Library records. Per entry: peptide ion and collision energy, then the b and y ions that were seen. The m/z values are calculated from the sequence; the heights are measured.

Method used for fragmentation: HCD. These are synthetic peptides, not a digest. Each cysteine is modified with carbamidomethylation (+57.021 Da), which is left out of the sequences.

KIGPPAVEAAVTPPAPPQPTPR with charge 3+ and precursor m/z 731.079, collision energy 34
175.119 → 14 y1
272.172 → 4 y2
348.195 → 5 y6^2
396.722 → 58 y7^2
432.253 → 5 b9^2
467.771 → 5 b10^2
470.272 → 8 y4
480.767 → 11 y9^2
529.293 → 100 y10^2
567.830 → 6 b12^2
598.331 → 4 y5
663.419 → 4 b7
695.383 → 15 y6
792.436 → 49 y7
863.473 → 19 y8
934.536 → 18 b10
960.526 → 44 y9
1033.604 → 10 b11
1057.579 → 48 y10
1134.652 → 13 b12
1158.627 → 6 y11

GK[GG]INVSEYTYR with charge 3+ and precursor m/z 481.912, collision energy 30
175.119 → 20 y1
264.150 → 3 b4^2
300.167 → 12 b2
301.650 → 6 y4^2
338.182 → 19 y2
413.251 → 12 b3
439.230 → 51 y3
527.294 → 30 b4
602.293 → 100 y4
626.362 → 29 b5
731.336 → 73 y5
818.368 → 66 y6
842.437 → 6 b7
917.436 → 5 y7

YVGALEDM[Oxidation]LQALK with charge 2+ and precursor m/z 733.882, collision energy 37
147.113 → 27 y1
260.197 → 19 y2
263.139 → 76 b2
320.160 → 100 b3
331.234 → 37 y3
391.198 → 13 b4
459.293 → 30 y4
538.786 → 2 y9^2
572.377 → 23 y5
719.412 → 12 y6
748.351 → 2 b7
834.439 → 21 y7
963.482 → 24 y8
1076.566 → 9 y9
1147.603 → 3 y10
1204.624 → 17 y11

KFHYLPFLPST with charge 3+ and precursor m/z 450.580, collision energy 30
120.066 → 100 y1
207.098 → 22 y2
207.118 → 3 b3^2
276.171 → 5 b2
288.650 → 17 b4^2
304.150 → 55 y3
345.192 → 40 b5^2
393.719 → 47 b6^2
413.230 → 49 b3
467.253 → 86 b7^2
523.795 → 47 b8^2
576.293 → 61 b4
689.377 → 52 b5
786.430 → 11 b6
933.498 → 62 b7
1046.582 → 26 b8

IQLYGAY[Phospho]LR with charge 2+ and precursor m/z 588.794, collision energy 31
175.119 → 7 y1
242.150 → 78 b2
288.203 → 2 y2
355.234 → 18 b3
411.681 → 6 y6^2
531.233 → 6 y3
532.252 → 1 y8^2
602.270 → 7 y4
659.291 → 63 y5
822.355 → 74 y6
935.439 → 100 y7

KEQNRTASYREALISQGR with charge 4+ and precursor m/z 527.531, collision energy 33
175.119 → 5 y1
232.140 → 3 y2
328.677 → 1 b5^2
360.199 → 3 y3
447.231 → 16 y4
516.602 → 3 b13^3
560.315 → 6 y5
574.640 → 5 y15^3
617.326 → 36 y16^3
640.341 → 4 y11^2
660.340 → 100 y17^3
673.399 → 1 y6
675.860 → 4 y12^2
726.384 → 4 y13^2
774.400 → 3 b13^2

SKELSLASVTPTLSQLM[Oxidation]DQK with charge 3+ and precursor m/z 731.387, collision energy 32
147.113 → 64 y1
216.134 → 27 b2
275.171 → 23 y2
345.177 → 14 b3
390.198 → 23 y3
408.727 → 14 b8^2
433.208 → 14 y7^2
458.261 → 18 b4
508.785 → 14 b10^2
537.234 → 41 y4
545.293 → 68 b5
588.800 → 82 y10^2
639.324 → 18 y11^2
650.318 → 36 y5
658.377 → 18 b6
729.414 → 23 b7
778.376 → 27 y6
816.446 → 41 b8
865.408 → 100 y7
915.515 → 32 b9
978.492 → 45 y8
1016.562 → 45 b10
1079.540 → 32 y9
1113.615 → 32 b11
1176.593 → 77 y10
1214.663 → 18 b12

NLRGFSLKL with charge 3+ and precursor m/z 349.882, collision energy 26
132.102 → 14 y1
187.144 → 2 y3^2
228.134 → 2 b2
230.660 → 30 y4^2
260.197 → 96 y2
304.194 → 2 y5^2
373.281 → 41 y3
384.235 → 3 b3
410.756 → 43 y7^2
441.257 → 6 b4
460.313 → 100 y4
467.298 → 24 y8^2
588.325 → 5 b5
664.403 → 3 y6
788.441 → 3 b7

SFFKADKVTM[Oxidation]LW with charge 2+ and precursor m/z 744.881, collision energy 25
205.097 → 18 y1
235.108 → 36 b2
318.181 → 27 y2
382.176 → 16 b3
465.217 → 9 y3
510.271 → 7 b4
512.777 → 2 b9^2
554.297 → 36 y9^2
566.264 → 14 y4
581.308 → 15 b5
586.294 → 23 b10^2
627.831 → 51 y10^2
642.836 → 100 b11^2
665.333 → 4 y5
696.335 → 17 b6
701.365 → 5 y11^2
793.428 → 9 y6
824.430 → 9 b7
908.455 → 18 y7
923.499 → 27 b8
979.492 → 53 y8
1024.546 → 13 b9
1107.587 → 23 y9
1171.582 → 15 b10
1254.655 → 10 y10
1284.666 → 7 b11